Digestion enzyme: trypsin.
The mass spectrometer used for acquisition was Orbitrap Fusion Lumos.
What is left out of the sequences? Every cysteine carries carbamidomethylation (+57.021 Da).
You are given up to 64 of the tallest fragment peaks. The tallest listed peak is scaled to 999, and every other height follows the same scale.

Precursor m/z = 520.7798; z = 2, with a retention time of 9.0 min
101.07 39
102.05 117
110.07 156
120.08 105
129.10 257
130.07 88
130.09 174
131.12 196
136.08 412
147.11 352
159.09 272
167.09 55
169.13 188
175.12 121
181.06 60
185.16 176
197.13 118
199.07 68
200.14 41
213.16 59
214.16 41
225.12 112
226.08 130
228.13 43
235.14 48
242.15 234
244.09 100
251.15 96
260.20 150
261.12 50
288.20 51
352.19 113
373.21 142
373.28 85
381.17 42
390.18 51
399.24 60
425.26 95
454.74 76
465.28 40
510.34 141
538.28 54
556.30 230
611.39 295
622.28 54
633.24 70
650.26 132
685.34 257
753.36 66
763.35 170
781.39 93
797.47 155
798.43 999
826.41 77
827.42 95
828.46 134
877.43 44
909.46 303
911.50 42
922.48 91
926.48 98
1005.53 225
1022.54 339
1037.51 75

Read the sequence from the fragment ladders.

Taking the precursor at m/z 520.7798 with its charge of 2+, we get a neutral mass of 1039.545 Da.

y-ion series, C-terminus onward, starting at 19.018 (water plus a proton):
y1 147.11: +128.09 = K
y2 260.20: +113.09 = L/I
y3 373.28: +113.08 = L/I
y4 510.34: +137.06 = H
y5 611.39: +101.05 = T
y6 797.47: +186.08 = W
What is left from the last y ion to MH+: 243.08 = a gap that could be D + Q, or E + N, or G + W

From these steps alone: <gap 243.08>WTHLLK. I and L are not distinguished.

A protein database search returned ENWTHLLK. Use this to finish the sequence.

- EN: calculated 243.086, observed 243.08
Calculated mass 1039.545 Da; observed 1039.545 Da.

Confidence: confident
Peak assignments:
102.05: a1+
110.07: imm. H
129.10: y1-H2O+
130.09: y1-NH3+
147.11: y1+
159.09: imm. W
226.08: b2-H2O+
244.09: b2+
260.20: y2+
352.19: int(THL)
373.28: y3+
399.24: y6++
465.28: int(THLL)
510.34: y4+
538.28: int(WTHL)
611.39: y5+
650.26: b5-H2O+
763.35: b6-H2O+
797.47: y6+
877.43: b7-NH3+